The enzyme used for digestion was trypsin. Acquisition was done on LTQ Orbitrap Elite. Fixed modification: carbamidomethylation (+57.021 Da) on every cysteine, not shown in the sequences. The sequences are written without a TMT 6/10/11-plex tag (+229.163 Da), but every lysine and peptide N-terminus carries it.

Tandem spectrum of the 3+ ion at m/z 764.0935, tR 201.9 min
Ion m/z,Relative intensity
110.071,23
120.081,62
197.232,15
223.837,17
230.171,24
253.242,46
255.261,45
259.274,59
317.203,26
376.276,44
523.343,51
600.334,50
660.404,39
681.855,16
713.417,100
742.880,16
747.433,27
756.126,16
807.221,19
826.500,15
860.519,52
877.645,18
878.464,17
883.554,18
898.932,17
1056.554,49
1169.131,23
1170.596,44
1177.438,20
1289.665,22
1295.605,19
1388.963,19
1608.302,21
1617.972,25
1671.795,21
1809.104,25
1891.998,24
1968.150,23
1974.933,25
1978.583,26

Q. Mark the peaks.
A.
y1: 376.28
y2: 523.34
y3: 660.40
y4: 747.43
y5: 860.52
b1: 317.20
b3: 600.33
b4: 713.42
b5: 826.50
b7: 1056.55
b8: 1170.60
imm. H: 110.07
imm. F: 120.08
cleaved tag: 230.17

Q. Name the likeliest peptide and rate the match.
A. SPWLIDDNFILSHFK [high]

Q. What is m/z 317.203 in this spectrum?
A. Ion b1 is the peak at m/z 317.203: the first residue (S), charge 1+.

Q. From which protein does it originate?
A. Leucine-rich repeat-containing protein 43 (MGAL_10B082784, A0A8B6G3R5), residues 68 to 82.